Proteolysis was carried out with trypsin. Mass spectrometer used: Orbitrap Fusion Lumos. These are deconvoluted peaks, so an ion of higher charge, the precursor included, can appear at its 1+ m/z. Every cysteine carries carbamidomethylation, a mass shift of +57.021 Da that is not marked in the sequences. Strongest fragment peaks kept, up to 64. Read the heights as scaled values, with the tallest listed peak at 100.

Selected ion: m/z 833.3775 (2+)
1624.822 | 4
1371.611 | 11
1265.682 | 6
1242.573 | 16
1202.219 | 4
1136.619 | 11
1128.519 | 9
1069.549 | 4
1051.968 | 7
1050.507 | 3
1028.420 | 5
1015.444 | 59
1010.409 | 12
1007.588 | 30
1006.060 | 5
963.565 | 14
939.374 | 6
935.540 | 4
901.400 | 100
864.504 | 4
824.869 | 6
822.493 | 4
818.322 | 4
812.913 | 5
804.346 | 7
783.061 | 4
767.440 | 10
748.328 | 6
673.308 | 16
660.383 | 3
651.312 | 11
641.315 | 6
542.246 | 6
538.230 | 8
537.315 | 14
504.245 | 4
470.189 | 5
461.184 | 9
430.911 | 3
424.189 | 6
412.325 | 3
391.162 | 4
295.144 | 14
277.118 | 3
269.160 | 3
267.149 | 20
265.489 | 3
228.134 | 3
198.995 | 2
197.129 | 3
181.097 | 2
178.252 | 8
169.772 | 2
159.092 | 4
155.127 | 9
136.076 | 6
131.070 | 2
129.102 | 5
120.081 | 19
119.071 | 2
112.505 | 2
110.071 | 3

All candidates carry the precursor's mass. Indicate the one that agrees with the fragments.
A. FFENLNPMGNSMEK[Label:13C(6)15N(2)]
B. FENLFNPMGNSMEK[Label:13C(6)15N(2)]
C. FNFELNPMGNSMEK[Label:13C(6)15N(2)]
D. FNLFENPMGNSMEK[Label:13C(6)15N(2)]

Option A. How many b and y ions match? 12 for A, 9 for B, 8 for C and 6 for D.

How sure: 99%
Peaks accounted for:
  901.400 y8
  1015.444 y9
  267.149 a2
  120.081 F immonium
  673.308 y6
  1242.573 y11
  295.144 b2
  651.312 b5
  1371.611 y12
  1128.519 y10
  155.127 y1
  538.230 b4
  804.346 y7
  824.869 prec-NH3++
  424.189 b3
  748.328 b6-NH3
  504.245 internal-FENL
  391.162 internal-FEN
  228.134 internal-NL
  277.118 internal-FE